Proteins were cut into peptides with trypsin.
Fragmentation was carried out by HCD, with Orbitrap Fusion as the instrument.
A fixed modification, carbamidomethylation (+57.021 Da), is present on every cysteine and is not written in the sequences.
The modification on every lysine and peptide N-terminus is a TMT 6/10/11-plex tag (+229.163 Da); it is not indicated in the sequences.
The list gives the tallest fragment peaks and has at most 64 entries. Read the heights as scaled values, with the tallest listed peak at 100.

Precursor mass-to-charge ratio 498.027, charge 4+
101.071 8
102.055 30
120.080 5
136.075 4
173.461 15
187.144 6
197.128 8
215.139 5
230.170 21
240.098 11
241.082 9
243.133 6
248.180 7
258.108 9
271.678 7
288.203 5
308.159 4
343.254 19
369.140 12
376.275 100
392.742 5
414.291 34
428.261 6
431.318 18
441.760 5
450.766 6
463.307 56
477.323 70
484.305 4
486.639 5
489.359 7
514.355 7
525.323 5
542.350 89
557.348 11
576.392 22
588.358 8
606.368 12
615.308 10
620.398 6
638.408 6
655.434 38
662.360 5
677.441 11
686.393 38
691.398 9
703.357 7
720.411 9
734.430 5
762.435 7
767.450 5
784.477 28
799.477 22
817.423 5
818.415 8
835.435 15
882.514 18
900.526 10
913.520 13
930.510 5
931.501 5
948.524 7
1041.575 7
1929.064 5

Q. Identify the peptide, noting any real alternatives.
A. IAQLEEQLDNETK [99%]

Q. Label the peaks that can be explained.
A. y1 = 376.28; b3 = 542.35; y2 = 477.32; b4 = 655.43; b2 = 414.29; imm(E) = 102.06; b5 = 784.48; whole tag = 230.17; b1 = 343.25; y5 = 835.44; b6 = 913.52; y3 = 606.37; internal EQ-H2O = 240.10; y4 = 720.41; internal EQ = 258.11; imm(Q) = 101.07; y3-H2O = 588.36; y5-NH3 = 818.42; b7 = 1041.58; a3 = 514.36; y6 = 948.52; internal LE = 243.13; b4-NH3 = 638.41; b3-NH3 = 525.32; y5-H2O = 817.42; internal LE-CO = 215.14; y6-NH3 = 931.50; y6-H2O = 930.51; b5-NH3 = 767.45
Probably co-isolated: VLDELTLTK [z=3] - b3 = 557.35; b4 = 686.39; b5 = 799.48; b6 = 900.53